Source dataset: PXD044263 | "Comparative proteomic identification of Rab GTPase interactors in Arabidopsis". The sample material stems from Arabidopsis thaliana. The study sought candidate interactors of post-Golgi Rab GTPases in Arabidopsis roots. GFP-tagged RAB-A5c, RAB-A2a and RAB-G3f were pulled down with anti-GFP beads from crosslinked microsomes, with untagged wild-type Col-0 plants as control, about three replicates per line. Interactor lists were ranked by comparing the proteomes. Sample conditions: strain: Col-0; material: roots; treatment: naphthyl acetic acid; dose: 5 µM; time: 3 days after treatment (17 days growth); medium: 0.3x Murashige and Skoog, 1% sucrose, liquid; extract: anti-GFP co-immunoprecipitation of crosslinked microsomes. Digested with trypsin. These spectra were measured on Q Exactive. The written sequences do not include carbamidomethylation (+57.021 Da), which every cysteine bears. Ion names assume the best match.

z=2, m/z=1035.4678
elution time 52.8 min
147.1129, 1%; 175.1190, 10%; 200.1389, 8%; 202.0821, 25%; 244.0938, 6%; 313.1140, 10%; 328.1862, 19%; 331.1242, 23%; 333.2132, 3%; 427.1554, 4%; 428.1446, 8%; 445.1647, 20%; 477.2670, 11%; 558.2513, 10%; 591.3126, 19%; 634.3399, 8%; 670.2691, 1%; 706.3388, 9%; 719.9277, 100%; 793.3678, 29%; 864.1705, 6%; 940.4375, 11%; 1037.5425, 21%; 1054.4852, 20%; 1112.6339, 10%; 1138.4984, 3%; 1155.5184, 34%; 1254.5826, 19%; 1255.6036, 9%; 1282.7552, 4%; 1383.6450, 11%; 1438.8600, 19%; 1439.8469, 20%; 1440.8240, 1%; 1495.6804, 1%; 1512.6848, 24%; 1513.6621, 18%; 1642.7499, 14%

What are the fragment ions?
147.1129,y1
202.0821,b2
244.0938,int EN
313.1140,b3-H2O
331.1242,b3
333.2132,y3
427.1554,b4-H2O
428.1446,b4-NH3
445.1647,b4
477.2670,y5
558.2513,b5
591.3126,y6
670.2691,b6-NH3
706.3388,y7
793.3678,y8
940.4375,y9
1054.4852,y10
1138.4984,y11-NH3
1155.5184,y11
1254.5826,y12
1383.6450,y13
1512.6848,y14

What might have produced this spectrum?
NSENIEEVTNFSDNGSSVK
Posterior probability: 99%

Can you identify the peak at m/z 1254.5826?
The ion at m/z 1254.5826 is y12, corresponding to the last 12 residues (VTNFSDNGSSVK), charge 1+.